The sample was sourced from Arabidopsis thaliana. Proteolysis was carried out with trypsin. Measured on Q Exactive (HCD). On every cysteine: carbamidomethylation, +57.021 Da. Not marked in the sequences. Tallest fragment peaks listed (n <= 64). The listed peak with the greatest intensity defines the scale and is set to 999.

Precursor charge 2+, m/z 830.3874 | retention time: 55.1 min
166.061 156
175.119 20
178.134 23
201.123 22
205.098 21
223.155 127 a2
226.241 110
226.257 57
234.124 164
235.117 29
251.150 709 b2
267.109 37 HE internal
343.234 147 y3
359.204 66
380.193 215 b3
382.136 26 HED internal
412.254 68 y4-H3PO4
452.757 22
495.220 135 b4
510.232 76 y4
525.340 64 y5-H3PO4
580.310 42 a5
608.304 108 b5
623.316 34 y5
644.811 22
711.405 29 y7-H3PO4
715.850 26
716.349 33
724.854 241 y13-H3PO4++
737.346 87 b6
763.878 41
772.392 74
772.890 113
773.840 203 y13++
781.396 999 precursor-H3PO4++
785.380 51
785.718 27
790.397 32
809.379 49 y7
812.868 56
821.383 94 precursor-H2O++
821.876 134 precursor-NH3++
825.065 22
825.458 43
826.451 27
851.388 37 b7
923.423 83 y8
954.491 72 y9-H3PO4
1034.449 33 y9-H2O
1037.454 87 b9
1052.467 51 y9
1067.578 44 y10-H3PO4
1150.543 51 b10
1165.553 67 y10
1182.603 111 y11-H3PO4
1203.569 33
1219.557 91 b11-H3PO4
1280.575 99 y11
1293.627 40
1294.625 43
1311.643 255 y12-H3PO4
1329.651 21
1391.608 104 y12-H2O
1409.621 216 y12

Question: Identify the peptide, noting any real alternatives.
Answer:
  LHEDLENGEIS(ph)PVK (confidence 99%)

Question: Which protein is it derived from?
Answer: Histone-lysine N-methyltransferase ATXR3 (ATXR3, O23372), residues 153 to 166 (not unique: other genes encoding it, 4).

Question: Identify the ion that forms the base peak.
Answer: The peak at m/z 781.396 is precursor-H3PO4++: the whole peptide after loss of phosphoric acid.

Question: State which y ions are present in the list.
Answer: y3, y4, y5, y7, y8, y9, y10, y11, y12 and y13.

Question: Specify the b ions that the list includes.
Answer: b2, b3, b4, b5, b6, b7, b9 and b10.